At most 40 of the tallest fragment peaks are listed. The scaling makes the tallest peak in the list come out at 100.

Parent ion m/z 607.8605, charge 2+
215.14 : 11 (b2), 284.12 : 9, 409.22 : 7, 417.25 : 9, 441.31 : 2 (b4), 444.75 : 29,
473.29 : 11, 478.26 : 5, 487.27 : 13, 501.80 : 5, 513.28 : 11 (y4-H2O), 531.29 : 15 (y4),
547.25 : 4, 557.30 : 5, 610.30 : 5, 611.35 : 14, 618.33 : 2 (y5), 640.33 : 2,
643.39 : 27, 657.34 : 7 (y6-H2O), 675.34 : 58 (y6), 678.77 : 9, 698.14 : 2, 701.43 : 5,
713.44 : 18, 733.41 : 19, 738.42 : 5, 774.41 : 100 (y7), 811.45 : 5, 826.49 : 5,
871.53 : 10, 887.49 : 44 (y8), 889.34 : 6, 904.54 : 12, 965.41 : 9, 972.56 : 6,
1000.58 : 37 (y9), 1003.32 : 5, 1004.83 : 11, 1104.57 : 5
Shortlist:
1. TLLLVGSPTWK (prob. 99%)
Modified residues: none | Formula: C58H95N13O15 | Calculated monoisotopic mass: 1213.7071 Da

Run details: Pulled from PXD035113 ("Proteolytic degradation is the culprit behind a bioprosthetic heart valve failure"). The sample was taken from Homo sapiens. Leaflet tissue homogenised in T-PER with protease inhibitors, acetone precipitation, urea, DTT/iodoacetamide, trypsin digestion, C18 ZipTip desalting; nanoUHPLC C18 (Bruker Fifteen column), timsTOF Pro DDA-PASEF, positive mode. Proteins were digested with trypsin.